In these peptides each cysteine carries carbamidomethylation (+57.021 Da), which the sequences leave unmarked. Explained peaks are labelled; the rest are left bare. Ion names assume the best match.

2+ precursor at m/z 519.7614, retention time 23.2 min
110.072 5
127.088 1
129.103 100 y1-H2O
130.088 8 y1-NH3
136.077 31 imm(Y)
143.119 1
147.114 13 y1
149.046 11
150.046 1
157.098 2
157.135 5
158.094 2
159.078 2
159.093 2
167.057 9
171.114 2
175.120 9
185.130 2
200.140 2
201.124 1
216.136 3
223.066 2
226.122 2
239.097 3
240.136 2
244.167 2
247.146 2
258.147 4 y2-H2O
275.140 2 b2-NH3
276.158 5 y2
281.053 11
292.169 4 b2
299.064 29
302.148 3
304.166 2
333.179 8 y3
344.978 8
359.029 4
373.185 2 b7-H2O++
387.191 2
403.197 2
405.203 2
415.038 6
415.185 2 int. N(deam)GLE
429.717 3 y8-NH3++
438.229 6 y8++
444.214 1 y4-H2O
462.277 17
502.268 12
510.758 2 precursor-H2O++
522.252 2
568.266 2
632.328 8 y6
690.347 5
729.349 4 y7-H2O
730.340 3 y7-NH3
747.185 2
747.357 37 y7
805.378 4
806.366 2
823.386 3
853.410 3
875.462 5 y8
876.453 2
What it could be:
- YKN(deam)GLEGEK (0.99)
PTMs: deamidation on N3
Precursor mass error: +5.1 ppm
Bond coverage: 6 of 8
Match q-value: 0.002
Observed mass: 1037.508 Da

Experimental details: Organism: Bombyx mori. Sample details: material: whole animal; time: egg, freshly laid (white); stage: egg. Enzyme: trypsin. The peptide ions were fragmented by HCD; the mass spectrometer was Orbitrap Exploris 480.